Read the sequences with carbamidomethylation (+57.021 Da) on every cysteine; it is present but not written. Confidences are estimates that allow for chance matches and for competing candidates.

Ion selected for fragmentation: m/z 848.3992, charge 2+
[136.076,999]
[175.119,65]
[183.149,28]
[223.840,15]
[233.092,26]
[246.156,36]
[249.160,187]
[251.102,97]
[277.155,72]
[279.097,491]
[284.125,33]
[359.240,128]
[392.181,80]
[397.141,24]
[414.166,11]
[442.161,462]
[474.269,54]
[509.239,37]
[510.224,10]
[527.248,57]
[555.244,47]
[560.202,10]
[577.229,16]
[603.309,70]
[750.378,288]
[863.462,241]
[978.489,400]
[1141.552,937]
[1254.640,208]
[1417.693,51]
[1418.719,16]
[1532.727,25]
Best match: YDYIYDIFEDIAR, probability 99%
Elemental formula: C80H110N16O25
Theoretical neutral mass: 1694.7828 Da
Mass error: +0.6 ppm
Matched intensity: 96%
Bonds covered: 12 of 12
Source protein: Translation initiation factor 2 subunit alpha (eIf-2a, A0A060HM31)
Position in protein: 134-146
Protein's organism: Nitrososphaera viennensis
Order not shown by the fragments: none
Marked peaks: 136.076 -> imm Y, 175.119 -> y(1), 246.156 -> y(2), 249.160 -> YI-CO internal, 251.102 -> a(2), 277.155 -> YI internal, 279.097 -> b(2), 359.240 -> y(3), 392.181 -> DYI internal, 414.166 -> a(3), 442.161 -> b(3), 474.269 -> y(4), 527.248 -> a(4), 555.244 -> b(4), 603.309 -> y(5), 750.378 -> y(6), 863.462 -> y(7), 978.489 -> y(8), 1141.552 -> y(9), 1254.640 -> y(10), 1417.693 -> y(11), 1532.727 -> y(12)

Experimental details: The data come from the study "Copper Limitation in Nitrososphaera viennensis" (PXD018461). The biological material was derived from Nitrososphaera viennensis EN76. The study examines how the soil ammonia-oxidizing archaeon Nitrososphaera viennensis responds to copper limitation induced by the chelator TETA. Transcriptomics compared copper-limited and copper-replete cultures. Proteomics covered only two copper-limited cultures harvested on day 13, with no control proteomes. The sample: strain: EN76; material: cells; treatment: copper limitation (TETA chelator); time: 13 days; extract: TRIzol protein extract. The peptides result from digestion with trypsin. Mass spectrometer used: Q Exactive Plus. Processing: isotope clusters collapsed and converted to charge 1; other peaks left as measured.